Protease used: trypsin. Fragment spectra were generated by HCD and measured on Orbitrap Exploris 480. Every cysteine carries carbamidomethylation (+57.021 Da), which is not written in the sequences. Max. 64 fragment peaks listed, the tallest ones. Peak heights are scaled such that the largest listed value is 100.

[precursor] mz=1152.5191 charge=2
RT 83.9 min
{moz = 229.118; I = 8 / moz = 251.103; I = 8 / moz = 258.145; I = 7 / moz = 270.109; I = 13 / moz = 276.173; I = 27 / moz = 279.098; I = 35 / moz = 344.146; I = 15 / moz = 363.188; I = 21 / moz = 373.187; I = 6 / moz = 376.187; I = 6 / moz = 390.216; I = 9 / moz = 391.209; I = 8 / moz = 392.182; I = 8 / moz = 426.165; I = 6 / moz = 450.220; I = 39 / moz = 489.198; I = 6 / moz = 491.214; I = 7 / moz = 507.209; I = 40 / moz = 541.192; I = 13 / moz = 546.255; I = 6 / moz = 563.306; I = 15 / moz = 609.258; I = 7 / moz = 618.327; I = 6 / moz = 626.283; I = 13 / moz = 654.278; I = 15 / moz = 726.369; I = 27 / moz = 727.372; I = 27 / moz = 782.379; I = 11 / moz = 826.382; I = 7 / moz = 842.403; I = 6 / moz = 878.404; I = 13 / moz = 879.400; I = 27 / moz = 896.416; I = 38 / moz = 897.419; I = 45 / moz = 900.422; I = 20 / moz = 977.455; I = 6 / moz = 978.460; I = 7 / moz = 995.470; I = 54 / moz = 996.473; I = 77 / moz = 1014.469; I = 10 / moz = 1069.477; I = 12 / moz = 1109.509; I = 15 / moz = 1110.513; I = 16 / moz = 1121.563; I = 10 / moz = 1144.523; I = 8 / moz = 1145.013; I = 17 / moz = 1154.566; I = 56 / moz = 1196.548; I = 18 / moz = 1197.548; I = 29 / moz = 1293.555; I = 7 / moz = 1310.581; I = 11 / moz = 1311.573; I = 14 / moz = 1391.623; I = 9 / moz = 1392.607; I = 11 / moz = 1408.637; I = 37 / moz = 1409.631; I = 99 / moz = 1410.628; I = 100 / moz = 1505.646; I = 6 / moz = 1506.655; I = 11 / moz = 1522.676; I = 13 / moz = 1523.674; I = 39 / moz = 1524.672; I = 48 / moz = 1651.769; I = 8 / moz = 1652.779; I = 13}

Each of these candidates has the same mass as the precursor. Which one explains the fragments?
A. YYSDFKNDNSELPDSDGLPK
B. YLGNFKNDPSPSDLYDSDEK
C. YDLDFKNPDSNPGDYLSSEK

Answer: C (YDLDFKNPDSNPGDYLSSEK).

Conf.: near certain, 99%
Identified fragments: 363.188 -> y3; 450.220 -> y4; 563.306 -> y5; 726.369 -> y6; 995.470 -> y9; 1109.509 -> y10; 1196.548 -> y11; 1311.573 -> y12; 1408.637 -> y13; 1522.676 -> y14; 279.098 -> b2; 392.182 -> b3; 507.209 -> b4; 654.278 -> b5; 782.379 -> b6; 896.416 -> b7; 258.145 -> y2-H2O; 977.455 -> y9-H2O; 546.255 -> y10-H2O++; 1293.555 -> y12-H2O; 1505.646 -> y14-NH3; 489.198 -> b4-H2O; 878.404 -> b7-H2O; 251.103 -> a2; 626.283 -> a5; 270.109 -> PGD internal; 344.146 -> DLD internal; 376.187 -> LDF internal; 390.216 -> FKN internal; 491.214 -> DLDF internal; 978.460 -> y9-H2O isotope; 1110.513 -> y10 isotope; 1506.655 -> y14-NH3 isotope